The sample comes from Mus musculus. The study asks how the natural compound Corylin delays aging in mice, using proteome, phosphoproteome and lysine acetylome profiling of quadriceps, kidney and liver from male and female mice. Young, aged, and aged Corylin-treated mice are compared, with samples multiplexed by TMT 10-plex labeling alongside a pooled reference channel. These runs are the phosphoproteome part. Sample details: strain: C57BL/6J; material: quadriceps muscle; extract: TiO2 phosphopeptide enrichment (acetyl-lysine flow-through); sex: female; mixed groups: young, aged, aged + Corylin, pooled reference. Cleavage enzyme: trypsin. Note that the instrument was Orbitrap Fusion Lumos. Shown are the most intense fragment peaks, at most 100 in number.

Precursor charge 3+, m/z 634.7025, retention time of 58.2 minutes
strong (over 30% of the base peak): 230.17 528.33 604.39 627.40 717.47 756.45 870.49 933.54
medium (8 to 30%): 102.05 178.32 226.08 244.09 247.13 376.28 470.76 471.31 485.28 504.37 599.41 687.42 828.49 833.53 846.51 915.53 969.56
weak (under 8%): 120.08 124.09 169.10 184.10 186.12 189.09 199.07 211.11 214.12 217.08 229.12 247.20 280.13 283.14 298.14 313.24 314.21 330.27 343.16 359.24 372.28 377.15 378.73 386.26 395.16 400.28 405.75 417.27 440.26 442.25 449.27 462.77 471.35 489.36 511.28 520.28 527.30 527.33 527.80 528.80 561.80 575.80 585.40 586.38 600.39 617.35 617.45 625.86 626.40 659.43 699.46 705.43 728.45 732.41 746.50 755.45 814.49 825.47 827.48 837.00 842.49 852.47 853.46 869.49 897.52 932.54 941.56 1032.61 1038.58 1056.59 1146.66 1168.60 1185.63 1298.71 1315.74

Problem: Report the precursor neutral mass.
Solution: 1901.086 Da; that is (m/z − 1.00728) times 3.

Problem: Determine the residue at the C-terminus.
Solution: Lysine, K.

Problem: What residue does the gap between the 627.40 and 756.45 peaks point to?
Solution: For a gap of 129.05, the match is glutamate (E), with residue mass 129.04.

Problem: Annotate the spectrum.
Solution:
y1: 376.28
y2: 604.39
y3: 717.47
y3^2+: 359.24
y4: 846.51
y5: 933.54
y6: 1032.61
y7: 1146.66
b2: 400.28
b3: 471.31
b4: 528.33
b5: 627.40
b6: 756.45
b7: 870.49
b8: 969.56
b9: 1056.59
b10: 1185.63
b11: 1298.71
y2-H2O: 586.38
y3-H2O: 699.46
y4-H2O: 828.49
y5-H2O: 915.53
b7-H2O: 852.47
b7-NH3: 853.46
b9-H2O: 1038.58
b10-NH3: 1168.60
a2: 372.28
a5: 599.41
a6: 728.45
a7: 842.49
a8: 941.56
internal NV-CO: 186.12
internal SE-CO: 189.09
internal SE-H2O: 199.07
internal VE-H2O: 211.11
internal NV: 214.12
internal SE: 217.08
internal EN-H2O: 226.08
internal VE: 229.12
internal EN: 244.09
internal VEN: 343.16
E immonium: 102.05
intact tag: 230.17

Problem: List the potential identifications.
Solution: {"(+229.16)-GLAGVENVSELK(+100.02)K(+229.16)": "90%"}

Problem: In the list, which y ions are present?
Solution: y1, y2, y3, y4, y5, y6 and y7.